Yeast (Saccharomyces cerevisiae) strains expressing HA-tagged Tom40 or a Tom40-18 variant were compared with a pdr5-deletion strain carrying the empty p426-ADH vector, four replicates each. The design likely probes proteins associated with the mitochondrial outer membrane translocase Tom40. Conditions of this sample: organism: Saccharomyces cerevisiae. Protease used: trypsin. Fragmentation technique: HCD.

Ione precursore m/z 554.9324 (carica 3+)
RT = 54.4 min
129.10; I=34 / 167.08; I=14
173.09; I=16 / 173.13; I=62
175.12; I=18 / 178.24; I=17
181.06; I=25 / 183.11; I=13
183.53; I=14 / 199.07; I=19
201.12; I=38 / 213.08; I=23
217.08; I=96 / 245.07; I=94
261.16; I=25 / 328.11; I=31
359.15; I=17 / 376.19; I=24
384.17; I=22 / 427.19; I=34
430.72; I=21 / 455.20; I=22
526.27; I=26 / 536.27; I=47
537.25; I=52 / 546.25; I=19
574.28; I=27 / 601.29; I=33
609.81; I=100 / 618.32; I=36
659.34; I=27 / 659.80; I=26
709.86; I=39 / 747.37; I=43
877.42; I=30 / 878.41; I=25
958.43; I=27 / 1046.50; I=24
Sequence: DETVATADIKNEDKN
Assignment confidence: 99%
Close rivals: none close
Mods: none
Elemental formula: C67H111N19O30
Monoisotopic mass: 1661.7744 Da
Cleavages seen: 8 of 14
Precursor neutral mass: 1661.775 Da
Marked peaks: {"internal-TV-CO": 173.13, "internal-TV-H2O": 183.11, "internal-TV": 201.12, "a2": 217.08, "b2": 245.07, "y2": 261.16, "b3-H2O": 328.11, "y3": 376.19, "y10(2+)": 574.28, "y11-NH3(2+)": 601.29, "y11(2+)": 609.81, "y12(2+)": 659.34, "y13(2+)": 709.86, "y6": 747.37, "y9": 1046.50}